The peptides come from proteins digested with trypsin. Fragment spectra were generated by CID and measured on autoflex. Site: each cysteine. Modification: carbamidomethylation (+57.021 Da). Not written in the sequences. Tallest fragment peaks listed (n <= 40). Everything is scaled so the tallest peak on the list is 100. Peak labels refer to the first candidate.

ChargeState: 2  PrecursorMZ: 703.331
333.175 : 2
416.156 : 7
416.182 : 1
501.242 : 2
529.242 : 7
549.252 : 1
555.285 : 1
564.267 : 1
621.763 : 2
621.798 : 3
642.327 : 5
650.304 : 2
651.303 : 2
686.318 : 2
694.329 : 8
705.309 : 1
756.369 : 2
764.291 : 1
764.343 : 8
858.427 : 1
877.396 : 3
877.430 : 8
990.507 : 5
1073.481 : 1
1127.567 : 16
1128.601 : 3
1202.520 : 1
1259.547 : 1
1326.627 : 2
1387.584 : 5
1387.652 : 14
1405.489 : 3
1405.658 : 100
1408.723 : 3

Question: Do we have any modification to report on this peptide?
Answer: Nope.

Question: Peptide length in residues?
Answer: 12 residues long.

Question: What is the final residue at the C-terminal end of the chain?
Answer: Lysine, i.e. K.

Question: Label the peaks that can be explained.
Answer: 333.175 y3+ | 549.252 y5+ | 650.304 y6+ | 764.343 y7+ | 877.430 y8+ | 990.507 y9+ | 1127.567 y10+ | 621.798 y11++ | 416.156 b3+ | 529.242 b4+ | 642.327 b5+ | 756.369 b6+ | 1073.481 b9+ | 1202.520 b10+ | 1259.547 b11+ | 555.285 y10-H2O++ | 621.763 b11-NH3++ | 501.242 a4+ | 694.329 parent-H2O++ | 1405.658 parent+

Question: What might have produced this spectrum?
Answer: YDHLINTSEEGK (99%)

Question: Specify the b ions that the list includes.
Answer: b3, b4, b5, b6, b9, b10 and b11.

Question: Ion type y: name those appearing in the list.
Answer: y3, y5, y6, y7, y8, y9, y10 and y11.

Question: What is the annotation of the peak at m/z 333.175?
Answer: m/z 333.175 is identified as y3+, representing the last 3 residues (EGK), charge 1+.

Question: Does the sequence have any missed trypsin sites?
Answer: Missed cleavages: none.